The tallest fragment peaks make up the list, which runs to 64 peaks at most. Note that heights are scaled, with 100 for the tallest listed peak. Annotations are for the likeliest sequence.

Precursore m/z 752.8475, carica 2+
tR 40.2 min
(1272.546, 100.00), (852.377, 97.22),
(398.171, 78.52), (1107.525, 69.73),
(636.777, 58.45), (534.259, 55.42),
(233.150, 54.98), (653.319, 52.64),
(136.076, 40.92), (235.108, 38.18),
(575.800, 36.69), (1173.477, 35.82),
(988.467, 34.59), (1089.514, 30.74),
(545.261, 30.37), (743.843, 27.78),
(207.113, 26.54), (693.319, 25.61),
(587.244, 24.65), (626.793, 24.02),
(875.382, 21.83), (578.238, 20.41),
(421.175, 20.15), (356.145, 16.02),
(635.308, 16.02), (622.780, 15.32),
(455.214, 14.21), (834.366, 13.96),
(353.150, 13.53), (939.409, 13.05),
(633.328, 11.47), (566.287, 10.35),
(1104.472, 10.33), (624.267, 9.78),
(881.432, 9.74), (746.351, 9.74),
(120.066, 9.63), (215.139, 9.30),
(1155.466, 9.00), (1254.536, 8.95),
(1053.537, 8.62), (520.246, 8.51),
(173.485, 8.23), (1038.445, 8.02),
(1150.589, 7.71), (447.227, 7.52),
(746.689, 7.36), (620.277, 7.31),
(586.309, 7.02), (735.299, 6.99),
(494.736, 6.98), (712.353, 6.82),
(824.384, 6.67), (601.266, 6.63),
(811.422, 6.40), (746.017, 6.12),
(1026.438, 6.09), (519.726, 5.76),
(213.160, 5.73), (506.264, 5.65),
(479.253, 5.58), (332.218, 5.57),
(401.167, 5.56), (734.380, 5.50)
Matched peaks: y1 = 120.07, y2 = 233.15, y3 = 332.22, y4 = 479.25, y5 = 566.29, y6 = 653.32, y8 = 881.43, y10 = 1107.53, b2 = 235.11, b3 = 398.17, b5 = 624.27, b7 = 852.38, b8 = 939.41, b9 = 1026.44, b10 = 1173.48, b11 = 1272.55, y2-H2O = 215.14, y6-H2O = 635.31, y7-H2O = 734.38, y10-H2O = 1089.51, b6-H2O = 735.30, b7-H2O = 834.37, b10-H2O = 1155.47, b11-H2O = 1254.54, a2 = 207.11, a7 = 824.38, precursor-H2O^2+ = 743.84, internal VL = 213.16, internal PEE = 356.15, internal VSSM[Oxidation] = 421.18, internal SM[Oxidation]VL = 447.23, internal PEEV = 455.21, immonium Y = 136.08
Possible identities:
* SFYPEEVSSM[Oxidation]VLT, high
Chemical formula: C67H101N13O24S | Calculated monoisotopic mass: 1503.6803 Da | Error: +0.1 ppm | Share of listed intensity explained: 63% | Residues whose order the peaks leave open: S1-F2, P4-E5, E6-V7

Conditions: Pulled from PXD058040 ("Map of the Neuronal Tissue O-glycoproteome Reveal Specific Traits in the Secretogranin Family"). Taxonomy: Homo sapiens. The sample: strain: SH-SY5Y; material: conditioned culture medium (secretome); genotype: wild type; medium: serum-free RPMI. The peptides come from proteins digested with trypsin. MS2 spectra: HCD, acquired on Orbitrap Fusion.